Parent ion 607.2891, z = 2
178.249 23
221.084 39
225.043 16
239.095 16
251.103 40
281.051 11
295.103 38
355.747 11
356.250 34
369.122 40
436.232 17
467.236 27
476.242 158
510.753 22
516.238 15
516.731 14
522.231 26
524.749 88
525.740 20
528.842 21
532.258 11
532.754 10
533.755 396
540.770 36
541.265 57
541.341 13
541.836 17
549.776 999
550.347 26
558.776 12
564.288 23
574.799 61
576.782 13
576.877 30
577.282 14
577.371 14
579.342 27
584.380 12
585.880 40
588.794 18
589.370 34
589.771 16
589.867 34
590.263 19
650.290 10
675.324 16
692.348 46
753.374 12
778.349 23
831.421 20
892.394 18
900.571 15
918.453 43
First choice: DYSRQQNRF (prob. 99%)
Share of listed intensity explained: 53% | Protein: SAFB-like transcription modulator (SLTM, Q9NWH9) | Protein positions: 760-768 | Neutral mass: 1212.564 Da
Fragment ions: 251.103: a2+, 436.232: y3+, 516.238: b8-NH3++, 522.231: b4+, 524.749: b8++, 540.770: y8-H2O++, 541.265: y8-NH3++, 549.776: y8++, 564.288: y4+, 650.290: b5+, 675.324: y5-NH3+, 692.348: y5+, 778.349: b6+, 831.421: y6-NH3+, 892.394: b7+, 918.453: y7-NH3+

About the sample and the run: Species: Homo sapiens. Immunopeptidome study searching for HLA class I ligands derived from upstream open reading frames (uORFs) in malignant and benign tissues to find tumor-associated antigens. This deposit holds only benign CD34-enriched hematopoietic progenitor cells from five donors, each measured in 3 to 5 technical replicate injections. The sample: material: CD34-enriched hematopoietic progenitor cells from mobilized blood; clinical group: benign (no hematological malignancy); extract: HLA class I peptides (W6/32 immunoaffinity); method: nano-LC-MS/MS, Orbitrap Fusion Lumos, CID, positive. Digestion: none; peptides measured without protease treatment. Which fragmentation method? CID.